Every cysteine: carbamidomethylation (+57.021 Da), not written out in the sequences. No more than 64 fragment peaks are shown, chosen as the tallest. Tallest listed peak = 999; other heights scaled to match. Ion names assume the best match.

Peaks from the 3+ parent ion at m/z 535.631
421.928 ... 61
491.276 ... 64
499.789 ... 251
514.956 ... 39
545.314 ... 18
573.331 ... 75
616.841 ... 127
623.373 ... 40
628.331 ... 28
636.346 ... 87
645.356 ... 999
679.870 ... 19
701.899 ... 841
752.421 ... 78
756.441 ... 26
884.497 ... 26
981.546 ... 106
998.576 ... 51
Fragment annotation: 491.276 -> y8-17^2, 499.789 -> y8^2, 573.331 -> y9^2, 616.841 -> y10^2, 636.346 -> y11-18^2, 645.356 -> y11^2, 701.899 -> y12^2, 752.421 -> y13^2, 756.441 -> y6-17, 884.497 -> y7-17, 981.546 -> y8-17, 998.576 -> y8
Sequence: TTIGSFPQTVELRR
Chance of being right: 0.90
Mods: none
Calculated mass: 1603.8682 Da
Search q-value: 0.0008
Neutral mass: 1603.871 Da

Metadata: Derived from Arabidopsis thaliana. Sample conditions: material: rosette leaf, StrepTactin affinity eluate. For digestion, trypsin was used. Spectra from Q Exactive.